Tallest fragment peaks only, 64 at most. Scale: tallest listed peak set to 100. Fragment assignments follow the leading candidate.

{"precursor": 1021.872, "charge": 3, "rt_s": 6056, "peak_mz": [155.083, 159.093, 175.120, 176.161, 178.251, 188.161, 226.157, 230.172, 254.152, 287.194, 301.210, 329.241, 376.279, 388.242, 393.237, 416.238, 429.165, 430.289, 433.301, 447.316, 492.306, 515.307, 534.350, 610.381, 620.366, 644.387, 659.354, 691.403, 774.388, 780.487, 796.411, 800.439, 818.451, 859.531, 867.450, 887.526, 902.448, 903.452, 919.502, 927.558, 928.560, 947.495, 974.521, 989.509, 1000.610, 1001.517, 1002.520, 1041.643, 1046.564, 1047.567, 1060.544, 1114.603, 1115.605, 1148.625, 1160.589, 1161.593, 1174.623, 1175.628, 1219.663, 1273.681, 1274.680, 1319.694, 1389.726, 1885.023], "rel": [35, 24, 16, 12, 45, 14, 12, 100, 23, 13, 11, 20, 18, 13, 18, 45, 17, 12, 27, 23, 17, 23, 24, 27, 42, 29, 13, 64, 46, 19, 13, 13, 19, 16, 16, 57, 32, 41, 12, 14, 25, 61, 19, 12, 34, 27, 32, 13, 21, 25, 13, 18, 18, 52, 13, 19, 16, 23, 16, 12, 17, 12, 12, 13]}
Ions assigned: 175.120: y1+ +R, 659.354: y6+, 796.411: y7+ +H, 867.450: y8+ +A, 1148.625: y11+ +PAI, 1219.663: y12+ +A, 393.237: b1+ +[TMT6plex]-Y, 492.306: b2+ +V, 620.366: b3+ +Q, 691.403: b4+ +A, 887.526: b6+ +PV, 1000.610: b7+ +I, 859.531: a6+, 429.165: internal PTDD, 159.093: imm W, 230.172: whole tag
Ranking:
- [TMT6plex]-YVQAPVIPTDDETWAPAIAHAQAVDR	0.90
Modifications: a TMT 6/10/11-plex tag on the N-terminus
Elemental formula: C135[13C]4H212N35[15N]O42
Monoisotopic mass: 3062.5664 Da
Matched intensity: 33%
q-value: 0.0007
From protein: Uroporphyrinogen-III decarboxylase-like protein (Dhaf_2125, B8FS23)
Species: Desulfitobacterium hafniense

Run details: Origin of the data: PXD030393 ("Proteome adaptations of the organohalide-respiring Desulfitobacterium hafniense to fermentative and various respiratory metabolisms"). organism=Desulfitobacterium hafniense DCB-2. Experimental condition: strain: DCB-2; material: cells; extract: OFF-Gel peptide fraction; fraction: 01. The proteins underwent trypsin digestion. The fragmentation method was HCD, and the measurements were made on Orbitrap Fusion Lumos.